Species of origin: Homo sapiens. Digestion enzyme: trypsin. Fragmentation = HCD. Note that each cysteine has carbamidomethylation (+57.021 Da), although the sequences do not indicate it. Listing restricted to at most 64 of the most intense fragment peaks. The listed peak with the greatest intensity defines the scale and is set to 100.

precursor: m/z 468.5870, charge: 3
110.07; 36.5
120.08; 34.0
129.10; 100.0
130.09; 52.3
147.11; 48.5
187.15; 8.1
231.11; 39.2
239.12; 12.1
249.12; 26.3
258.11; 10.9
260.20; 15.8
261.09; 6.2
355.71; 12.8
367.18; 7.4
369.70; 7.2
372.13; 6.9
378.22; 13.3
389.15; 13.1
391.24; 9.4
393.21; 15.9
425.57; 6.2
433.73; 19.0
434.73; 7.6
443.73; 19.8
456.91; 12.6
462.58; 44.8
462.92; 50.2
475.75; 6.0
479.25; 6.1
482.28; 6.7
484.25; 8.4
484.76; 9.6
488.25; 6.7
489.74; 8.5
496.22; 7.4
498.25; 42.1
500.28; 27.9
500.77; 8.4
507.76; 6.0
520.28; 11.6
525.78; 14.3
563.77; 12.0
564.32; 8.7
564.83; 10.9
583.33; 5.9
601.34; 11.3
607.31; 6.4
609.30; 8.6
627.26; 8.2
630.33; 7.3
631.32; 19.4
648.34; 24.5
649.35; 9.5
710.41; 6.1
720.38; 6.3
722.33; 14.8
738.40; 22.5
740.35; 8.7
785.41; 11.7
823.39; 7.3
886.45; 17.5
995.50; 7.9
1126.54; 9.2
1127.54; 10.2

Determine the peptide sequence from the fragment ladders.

A precursor at m/z 468.5870 with charge 3+ means a neutral mass of 1402.739 Da.

y ladder, starting at 19.018 for water plus a proton, read from the C-terminus:
y1 147.11: +128.09 = K
y2 260.20: +113.09 = L/I
y3 391.24: +131.04 = M
y4 520.28: +129.04 = E
y5 648.34: +128.06 = Q
y6 785.41: +137.07 = H
y7 886.45: +101.04 = T
Taking the last y ion from MH+ leaves 517.30 = a stretch of undetermined residues

The steps fix (517.30 Da)THQEMLK, where a mass stands for residues that they leave open. L is written for L/I.

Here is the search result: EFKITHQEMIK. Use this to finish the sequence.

EFKI weighs 517.290, for the gap of 517.30.
The peptide's calculated mass is 1402.728 Da.

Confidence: 99%
Matched peaks: 147.11 y1, 260.20 y2, 391.24 y3, 520.28 y4, 648.34 y5, 785.41 y6, 393.21 y6^2, 886.45 y7, 443.73 y7^2, 564.32 y9^2, 425.57 y10^3, 129.10 y1-18, 130.09 y1-17, 630.33 y5-18, 631.32 y5-17, 434.73 y7-18^2, 601.34 b5-18, 738.40 b6-18, 369.70 b6-18^2, 433.73 b7-18^2, 995.50 b8-18, 498.25 b8-18^2, 1126.54 b9-18, 1127.54 b9-17, 563.77 b9-18^2, 249.12 a2, 462.58 precursor-18^3, 462.92 precursor-17^3, 239.12 internal TH, 258.11 internal QE, 261.09 internal EM, 367.18 internal THQ, 389.15 internal QEM, 496.22 internal THQE, 110.07 immonium H, 120.08 immonium F